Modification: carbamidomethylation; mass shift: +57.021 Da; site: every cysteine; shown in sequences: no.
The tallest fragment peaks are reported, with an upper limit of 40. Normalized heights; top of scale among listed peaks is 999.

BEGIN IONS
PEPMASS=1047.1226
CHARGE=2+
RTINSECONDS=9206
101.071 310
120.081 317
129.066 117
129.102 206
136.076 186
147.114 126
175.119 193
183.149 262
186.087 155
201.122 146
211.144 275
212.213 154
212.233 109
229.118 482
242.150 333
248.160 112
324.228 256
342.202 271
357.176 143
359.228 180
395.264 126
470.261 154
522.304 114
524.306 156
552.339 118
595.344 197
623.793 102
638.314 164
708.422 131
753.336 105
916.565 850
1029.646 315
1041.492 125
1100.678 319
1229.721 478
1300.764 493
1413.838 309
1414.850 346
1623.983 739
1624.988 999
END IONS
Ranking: {"LDLQPILAEALPILASFLR": 0.99}
Mods: none
Calculated mass: 2092.2296 Da
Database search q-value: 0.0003
Protein: Cullin-associated NEDD8-dissociated protein 2 (Cand2, Q6ZQ73)
Residues: 643-661
Protein's organism: Mus musculus
Observed mass: 2092.231 Da
Residues the ladder does not order: L1-D2, P5-I6, P12-A15, S16-L18
Fragment assignments:
- y15 M+1, 1624.99
- y8, 916.57
- y15, 1623.98
- y12, 1300.76
- b2, 229.12
- y11, 1229.72
- y13 M+1, 1414.85
- int(LQ), 242.15
- y10, 1100.68
- imm. F, 120.08
- y9, 1029.65
- imm. Q, 101.07
- y13, 1413.84
- int(PI), 211.14
- b3, 342.20
- int(PI-CO), 183.15
- int(PIL), 324.23
- int(PILAEA), 595.34
- y1, 175.12
- int(PILAE), 524.31
- b4, 470.26
- a2, 201.12
- int(DLQ), 357.18
- int(PILA), 395.26
- y4, 522.30

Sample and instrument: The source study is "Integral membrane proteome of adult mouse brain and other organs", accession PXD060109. Sample organism: Mus musculus. Sample details: genotype: wild type; material: skeletal muscle; extract: integral membrane fraction (carbonate-extracted); time: adult. The digesting enzyme was trypsin.